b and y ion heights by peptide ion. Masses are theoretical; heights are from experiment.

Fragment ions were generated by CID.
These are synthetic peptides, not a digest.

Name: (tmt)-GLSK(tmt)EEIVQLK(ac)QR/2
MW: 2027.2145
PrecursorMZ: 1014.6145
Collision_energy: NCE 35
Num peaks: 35
287.192 3 b1
303.178 3 y2
400.276 11 b2
473.283 25 y3
487.308 12 b3
528.314 2 y8++
551.829 25 b6++
586.367 23 y4
592.835 1 y9++
608.371 19 b7++
657.905 24 b8++
714.426 49 y5
721.935 48 b9++
771.464 20 y10++
778.477 33 b10++
813.494 45 y6
814.980 45 y11++
844.566 36 b4
863.529 52 b11++
871.522 37 y12++
926.578 75 y7
927.559 100 b12++
973.608 75 b5
1055.621 77 y8
1102.651 84 b6
1184.663 41 y9
1215.735 60 b7
1314.803 69 b8
1442.862 51 b9
1541.921 17 y10
1555.946 25 b10
1628.953 25 y11
1726.052 14 b11
1742.037 6 y12
1854.110 30 b12

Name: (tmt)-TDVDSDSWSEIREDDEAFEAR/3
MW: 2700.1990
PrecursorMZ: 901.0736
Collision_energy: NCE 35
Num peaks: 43
297.156 1 y5++
331.218 5 b1
361.677 2 y6++
375.199 3 y3
446.245 16 b2
476.704 2 y8++
522.267 3 y4
541.225 7 y9++
545.313 7 b3
593.304 16 y5
619.276 5 y10++
660.340 35 b4
722.347 60 y6
740.339 3 y12++
747.372 5 b5
783.855 12 y13++
810.889 8 b12++
837.374 45 y7
862.399 48 b6
875.410 12 b13++
876.895 8 y14++
920.411 62 y15++
932.924 37 b14++
949.431 9 b7
952.401 5 y8
977.924 8 y16++
990.437 100 b15++
1021.440 61 y17++
1054.958 15 b16++
1078.954 5 y18++
1081.443 14 y9
1090.477 15 b17++
1128.488 27 y19++
1135.510 4 b8
1164.011 22 b18++
1186.001 9 y20++
1222.542 4 b9
1228.532 60 b19++
1237.544 12 y10
1264.051 36 b20++
1350.628 1 y11
1351.585 10 b10
1464.669 2 b11

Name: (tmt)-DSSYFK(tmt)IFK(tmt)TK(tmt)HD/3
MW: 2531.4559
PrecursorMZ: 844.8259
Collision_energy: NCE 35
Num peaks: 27
345.197 21 b1
432.229 7 b2
519.261 7 b3
543.837 7 y5++
593.829 32 b6++
617.371 18 y6++
628.362 14 y3
650.371 32 b7++
673.913 11 y7++
682.325 14 b4
723.905 21 b8++
729.409 32 y4
829.393 11 b5
852.542 11 y8++
902.534 36 b9++
926.077 11 y9++
953.058 14 b10++
1007.608 25 y10++
1051.124 14 y11++
1086.667 25 y5
1094.640 100 y12++
1131.687 64 b11++
1186.651 14 b6
1233.736 21 y6
1299.735 11 b7
1346.820 11 y7
1446.803 7 b8

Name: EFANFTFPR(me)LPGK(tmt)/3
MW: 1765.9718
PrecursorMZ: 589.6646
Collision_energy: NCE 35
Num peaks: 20
265.679 5 y3++
277.118 2 b2
348.155 2 b3
376.276 3 y1
407.279 4 y5++
433.297 3 y2
455.805 92 y6++
462.198 2 b4
529.340 56 y7++
530.350 31 y3
562.780 5 b9++
579.863 100 y8++
609.267 5 b5
619.322 5 b10++
643.434 2 y4
653.398 22 y9++
696.359 1 b12++
710.314 21 b6
745.938 26 y11++
857.383 3 b7

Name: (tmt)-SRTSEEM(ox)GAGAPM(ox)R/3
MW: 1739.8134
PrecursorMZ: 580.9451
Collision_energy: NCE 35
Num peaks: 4
460.238 67 b6++
562.266 33 b8++
661.814 100 b11++
783.858 33 b13++

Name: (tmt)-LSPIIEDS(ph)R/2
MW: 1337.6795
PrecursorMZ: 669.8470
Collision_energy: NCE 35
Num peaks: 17
342.117 29 y2
343.254 43 b1
430.286 30 b2
455.208 2 y7++
457.144 10 y3
498.724 3 y8++
527.339 14 b3
586.187 13 y4
640.423 52 b4
699.271 16 y5
753.507 29 b5
812.355 11 y6
882.550 63 b6
909.408 17 y7
996.440 17 y8
997.577 100 b7
1164.575 13 b8

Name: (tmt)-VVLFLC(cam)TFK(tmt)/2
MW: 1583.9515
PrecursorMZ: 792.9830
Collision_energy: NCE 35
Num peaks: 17
329.239 57 b1
376.276 27 y1
428.307 74 b2
522.791 2 y6++
523.344 28 y2
541.391 89 b3
624.392 36 y3
628.867 1 y8++
688.460 81 b4
801.544 37 b5
897.507 81 y5
961.574 19 b6
1044.575 100 y6
1062.622 13 b7
1157.659 71 y7
1209.690 6 b8
1256.727 72 y8

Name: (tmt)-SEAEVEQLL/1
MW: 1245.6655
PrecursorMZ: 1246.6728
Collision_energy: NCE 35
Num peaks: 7
446.245 8 b2
517.282 8 b3
646.325 38 b4
745.393 34 b5
874.436 50 b6
1002.494 97 b7
1115.578 100 b8

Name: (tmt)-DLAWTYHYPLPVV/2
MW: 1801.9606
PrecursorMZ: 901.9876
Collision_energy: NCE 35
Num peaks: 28
314.207 21 y3
345.197 4 b1
427.292 2 y4
458.281 3 b2
524.344 21 y5
529.318 8 b3
544.792 11 y9++
558.787 52 b7++
640.319 59 b8++
687.408 21 y6
688.845 25 b9++
715.398 9 b4
729.893 1 y12++
745.388 98 b10++
793.914 7 b11++
816.445 12 b5
824.466 7 y7
843.448 84 b12++
979.509 31 b6
987.530 2 y8
1088.578 11 y9
1116.568 56 b7
1274.657 3 y10
1279.631 100 b8
1345.694 2 y11
1376.684 1 b9
1458.778 3 y12
1489.768 21 b10

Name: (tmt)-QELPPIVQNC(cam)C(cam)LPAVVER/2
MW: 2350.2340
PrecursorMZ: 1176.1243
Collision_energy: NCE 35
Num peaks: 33
358.229 7 b1
403.230 2 y3
487.271 43 b2
502.298 1 y4
573.336 3 y5
600.355 54 b3
670.388 14 y6
697.408 5 b4
783.472 3 y7
794.461 2 b5
827.924 2 y14++
876.450 28 y15++
907.545 9 b6
932.992 2 y16++
943.503 3 y8
1006.613 9 b7
1103.534 6 y9
1134.672 13 b8
1217.577 8 y10
1248.715 3 b9
1345.635 12 y11
1408.746 2 b10
1444.703 12 y12
1557.788 2 y13
1568.776 2 b11
1654.840 12 y14
1681.860 8 b12
1751.893 100 y15
1778.913 2 b13
1849.950 2 b14
1864.977 11 y16
1949.019 3 b15
1994.020 3 y17

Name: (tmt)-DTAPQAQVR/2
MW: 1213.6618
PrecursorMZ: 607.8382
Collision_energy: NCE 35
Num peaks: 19
175.119 10 y1
274.187 5 y2
301.174 3 y5++
345.197 80 b1
349.701 4 y6++
385.219 5 y7++
402.246 11 y3
446.245 34 b2
473.283 22 y4
517.282 100 b3
601.342 3 y5
614.335 3 b4
698.394 79 y6
742.393 41 b5
769.432 38 y7
813.430 30 b6
870.479 79 y8
941.489 43 b7
1040.557 30 b8

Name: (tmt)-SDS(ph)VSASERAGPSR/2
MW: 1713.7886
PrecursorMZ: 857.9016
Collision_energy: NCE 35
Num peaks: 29
317.202 8 b1
359.204 2 y3
386.707 1 y7++
416.225 7 y4
430.223 1 y8++
432.229 100 b2
465.741 2 y9++
487.262 16 y5
509.257 2 y10++
599.228 2 b3
614.774 3 b9++
642.291 8 y12++
643.363 15 y6
650.293 3 b10++
678.803 2 b11++
698.296 3 b4
727.330 5 b12++
770.846 16 b13++
772.406 8 y7
785.328 15 b5
930.475 7 y9
943.397 1 b7
1017.507 10 y10
1072.440 4 b8
1116.576 7 y11
1228.541 3 b9
1283.574 54 y12
1299.578 2 b10
1540.684 1 b13

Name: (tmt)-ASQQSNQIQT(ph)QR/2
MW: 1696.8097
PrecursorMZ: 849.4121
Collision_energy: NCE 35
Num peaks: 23
301.207 20 b1
303.178 100 y2
388.239 14 b2
427.200 2 y6++
484.192 19 y3
516.298 33 b3
527.737 6 y8++
612.250 17 y4
644.357 67 b4
655.796 1 y10++
699.312 10 y11++
725.334 46 y5
731.389 45 b5
967.436 15 y7
973.490 75 b7
1054.468 29 y8
1086.574 93 b8
1182.526 2 y9
1214.633 97 b9
1310.585 1 y10
1395.647 2 b10
1397.617 18 y11
1523.705 12 b11

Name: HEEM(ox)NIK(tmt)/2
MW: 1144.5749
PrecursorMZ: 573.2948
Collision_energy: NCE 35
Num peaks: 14
267.109 58 b2
375.723 8 y4++
376.276 100 y1
396.151 11 b3
440.244 5 y5++
489.360 22 y2
504.765 4 y6++
543.187 19 b4
603.403 33 y3
657.230 10 b5
750.438 27 y4
770.314 29 b6
879.481 96 y5
1008.523 21 y6